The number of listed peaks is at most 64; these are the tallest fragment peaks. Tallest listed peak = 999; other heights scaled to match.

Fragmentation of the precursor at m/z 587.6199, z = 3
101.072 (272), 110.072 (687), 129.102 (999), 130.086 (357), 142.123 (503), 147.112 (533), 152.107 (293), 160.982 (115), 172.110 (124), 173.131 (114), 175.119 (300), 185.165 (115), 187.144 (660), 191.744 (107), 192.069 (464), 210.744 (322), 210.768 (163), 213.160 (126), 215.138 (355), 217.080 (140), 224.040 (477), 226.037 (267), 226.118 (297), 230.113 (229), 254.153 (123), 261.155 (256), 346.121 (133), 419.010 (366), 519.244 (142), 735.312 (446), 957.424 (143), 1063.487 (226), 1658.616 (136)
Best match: LTQAFHGSAITDEENK
Assignment confidence: 90%
Molecular formula: C75H117N21O28; Monoisotopic mass: 1759.8377 Da; Explained intensity: 51%; Organism: Bacillus subtilis
Explained peaks:
Q immonium: 101.072
H immonium: 110.072
y1-H2O: 129.102
y1-NH3: 130.086
y1: 147.112
a2: 187.144
b2: 215.138
y2: 261.155
int. TDE: 346.121
y4: 519.244
y6: 735.312
y10: 1063.487

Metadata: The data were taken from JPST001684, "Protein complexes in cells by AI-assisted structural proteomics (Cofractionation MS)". Sampled organism(s): Bacillus subtilis subsp. subtilis str. 168. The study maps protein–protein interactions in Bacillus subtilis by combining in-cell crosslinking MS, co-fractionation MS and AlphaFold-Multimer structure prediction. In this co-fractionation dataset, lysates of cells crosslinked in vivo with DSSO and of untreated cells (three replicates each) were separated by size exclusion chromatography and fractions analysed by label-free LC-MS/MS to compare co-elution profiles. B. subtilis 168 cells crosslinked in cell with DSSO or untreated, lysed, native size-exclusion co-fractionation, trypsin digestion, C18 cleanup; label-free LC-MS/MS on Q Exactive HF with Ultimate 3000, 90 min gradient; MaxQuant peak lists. Conditions of this sample: strain: 168. The protease here was trypsin.